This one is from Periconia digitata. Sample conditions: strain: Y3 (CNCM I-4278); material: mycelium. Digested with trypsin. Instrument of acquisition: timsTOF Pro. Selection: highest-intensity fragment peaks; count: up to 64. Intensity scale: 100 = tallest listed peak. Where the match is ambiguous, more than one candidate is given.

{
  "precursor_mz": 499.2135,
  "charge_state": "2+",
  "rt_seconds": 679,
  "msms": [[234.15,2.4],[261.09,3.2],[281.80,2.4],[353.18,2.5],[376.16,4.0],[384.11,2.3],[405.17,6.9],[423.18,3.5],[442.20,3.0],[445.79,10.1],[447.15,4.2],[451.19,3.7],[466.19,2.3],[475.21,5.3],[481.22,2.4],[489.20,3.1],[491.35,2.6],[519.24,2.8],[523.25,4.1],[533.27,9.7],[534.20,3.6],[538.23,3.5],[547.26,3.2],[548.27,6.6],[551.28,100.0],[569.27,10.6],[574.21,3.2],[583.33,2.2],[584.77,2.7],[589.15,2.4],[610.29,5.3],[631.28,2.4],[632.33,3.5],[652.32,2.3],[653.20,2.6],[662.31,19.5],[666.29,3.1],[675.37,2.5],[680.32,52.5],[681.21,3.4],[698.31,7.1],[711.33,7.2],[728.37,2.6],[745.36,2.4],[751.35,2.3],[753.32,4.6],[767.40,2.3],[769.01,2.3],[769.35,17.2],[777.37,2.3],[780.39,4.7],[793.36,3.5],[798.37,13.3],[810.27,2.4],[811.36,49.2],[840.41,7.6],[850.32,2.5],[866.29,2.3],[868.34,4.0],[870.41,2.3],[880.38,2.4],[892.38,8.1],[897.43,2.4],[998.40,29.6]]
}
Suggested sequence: DAMEPGYSK
Confidence in the match: very high
Modified residues: none | Chemical formula: C42H64N10O16S | Monoisotopic mass: 996.4222 Da | Mass error: -9.8 ppm | Species: Periconia digitata | Stretches of unproven order: D1-A2, P5-Y7, S8-K9
Fragment assignments: 234.15 (y2), 551.28 (y5), 680.32 (y6), 811.36 (y7), 447.15 (b4), 533.27 (y5-H2O), 662.31 (y6-H2O), 793.36 (y7-H2O), 261.09 (int ME), 405.17 (int PGYS)